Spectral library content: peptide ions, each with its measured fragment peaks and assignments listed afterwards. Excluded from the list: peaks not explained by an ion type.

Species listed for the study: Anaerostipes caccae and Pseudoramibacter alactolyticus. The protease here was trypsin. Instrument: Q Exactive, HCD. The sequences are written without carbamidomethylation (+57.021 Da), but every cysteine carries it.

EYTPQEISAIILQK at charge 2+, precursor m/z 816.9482
129.102	554	y1-H2O
136.075	629	imm(Y)
147.112	366	y1
185.128	215	int. AI
201.124	225	int. IS
215.139	421	int. EI-CO
226.119	523	int. PQ
227.176	186	int. II
242.150	356	int. LQ
243.134	172	int. EI
258.144	217	y2-NH3
265.118	844	a2
275.172	187	y2
293.114	486	b2
355.162	474	int. PQE
371.192	381	int. QEI
376.156	221	b3-H2O
385.242	253	int. ISAI
388.255	780	y3
468.245	370	int. PQEI
501.343	373	y4
611.857	474	y11-NH3++
620.371	999	y11++
670.888	336	y12++
772.492	780	y7
885.578	459	y8
1014.613	624	y9
1239.738	742	y11
Confidence in the match: very high

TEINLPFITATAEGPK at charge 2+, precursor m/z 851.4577
120.081	16	imm(F)
129.102	17	y1-H2O
200.139	47	int. IN-CO
203.102	73	a2
217.133	20	int. PF-CO
228.134	141	int. IN
231.097	241	b2
244.164	20	y2
245.127	50	int. PF
301.186	61	y3
325.186	17	int. NLP
326.171	30	b3-H2O
339.167	20	int. EIN-H2O
341.219	38	int. INL
344.182	81	b3
357.176	30	int. EIN
358.213	36	int. LPF
413.203	30	y4-NH3
430.229	50	y4
440.215	74	b4-H2O
441.198	21	b4-NH3
458.224	153	b4
501.268	44	y5
530.298	18	int. PFITA
543.310	47	a5
553.299	28	b5-H2O
554.288	18	b5-NH3
566.308	27	y11++
571.306	131	b5
602.312	60	y6
673.350	48	y7
774.399	130	y8
887.483	73	y9
1034.551	50	y10
1113.595	39	y11-H2O
1131.604	999	y11
1244.691	47	y12
1358.726	76	y13
1471.832	21	y14
Confidence in the match: very high

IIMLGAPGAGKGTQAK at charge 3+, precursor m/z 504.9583
127.087	31	int. PG-CO
129.066	43	int. GA
129.102	278	y1-H2O
130.086	64	y1-NH3
143.118	59	int. LG-CO
147.113	145	y1
155.081	60	int. PG
171.113	95	int. LG
186.123	40	int. GK
199.181	871	a2
201.123	42	y2-NH3
217.137	429	int. IM-CO
218.150	33	y2
226.119	67	int. GAP
227.175	450	b2
242.150	90	int. LGA
245.131	253	int. IM
302.153	394	int. MLG
345.195	85	y7++
358.216	58	b3
373.190	73	int. MLGA
409.229	48	y9++
411.235	52	int. PGAGK
448.748	48	y10-H2O++
457.757	999	y10++
493.273	105	y11++
521.787	195	y12++
578.328	167	y13++
643.846	93	y14++
689.395	130	y7
760.422	56	y8
817.454	133	y9
914.505	760	y10
1042.557	177	y12
1155.632	31	y13
Confidence in the match: very high

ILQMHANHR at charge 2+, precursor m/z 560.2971
84.045	122	imm(Q-NH3)
86.097	999	imm(L/I)
101.071	496	imm(Q)
104.054	22	imm(M)
110.071	207	imm(H)
112.087	47	imm(R-NH3)
129.113	20	imm(R)
158.093	48	y1-NH3
175.119	349	y1
199.180	496	a2
227.175	220	b2
242.149	185	int. LQ
269.106	32	int. MH
312.178	93	y2
317.663	162	y5++
355.234	276	b3
383.182	92	y6++
397.164	22	int. QMH
409.189	36	y3-NH3
426.219	135	y3
438.699	298	y7-NH3++
447.209	134	y7++
480.226	47	y4-NH3
495.240	21	y8-NH3++
497.258	403	y4
503.754	340	y8++
551.787	36	p-NH3++
617.292	56	y5-NH3
634.316	653	y5
748.327	64	y6-NH3
765.356	520	y6
876.391	129	y7-NH3
893.415	514	y7
Confidence in the match: very high